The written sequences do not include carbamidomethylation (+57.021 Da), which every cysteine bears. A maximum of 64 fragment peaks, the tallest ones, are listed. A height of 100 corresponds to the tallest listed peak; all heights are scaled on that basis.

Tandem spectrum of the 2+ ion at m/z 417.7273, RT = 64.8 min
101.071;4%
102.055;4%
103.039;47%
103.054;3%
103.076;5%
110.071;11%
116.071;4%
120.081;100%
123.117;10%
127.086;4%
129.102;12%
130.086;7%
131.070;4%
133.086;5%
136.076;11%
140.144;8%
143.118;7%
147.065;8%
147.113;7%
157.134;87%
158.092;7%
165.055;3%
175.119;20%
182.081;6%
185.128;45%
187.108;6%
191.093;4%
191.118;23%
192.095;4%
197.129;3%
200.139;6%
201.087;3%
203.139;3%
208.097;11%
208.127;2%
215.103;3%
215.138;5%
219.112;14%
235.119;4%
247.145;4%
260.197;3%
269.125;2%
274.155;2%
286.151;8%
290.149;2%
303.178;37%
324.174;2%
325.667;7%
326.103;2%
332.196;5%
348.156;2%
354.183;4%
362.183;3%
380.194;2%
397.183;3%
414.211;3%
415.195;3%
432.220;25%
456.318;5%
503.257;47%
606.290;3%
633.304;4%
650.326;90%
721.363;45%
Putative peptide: LAFAEQR (firm)
Precursor error: +0.6 ppm
Intensity explained: 70%
Bond coverage: 6 of 6
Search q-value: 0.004
Termini: one end was not made by the enzyme
Order taken from the database: none
Labelled peaks: 101.071 [immonium Q], 102.055 [immonium E], 120.081 [immonium F], 157.134 [a2], 158.092 [y1-NH3], 175.119 [y1], 185.128 [b2], 191.118 [int AF-CO], 201.087 [int AE], 219.112 [int AF], 286.151 [y2-NH3], 290.149 [int AFA], 303.178 [y2], 325.667 [y5^2], 332.196 [b3], 348.156 [int FAE], 414.211 [y3-H2O], 415.195 [y3-NH3], 432.220 [y3], 503.257 [y4], 633.304 [y5-NH3], 650.326 [y5], 721.363 [y6]

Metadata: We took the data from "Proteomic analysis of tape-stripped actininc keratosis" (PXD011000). In terms of species, the sample is from Homo sapiens. Recorded for this sample: material: skin stratum corneum (tape strip); clinical group: actinic keratosis lesion. Peptides were produced with trypsin as the protease. The spectra come from Q Exactive, and fragmentation was by HCD.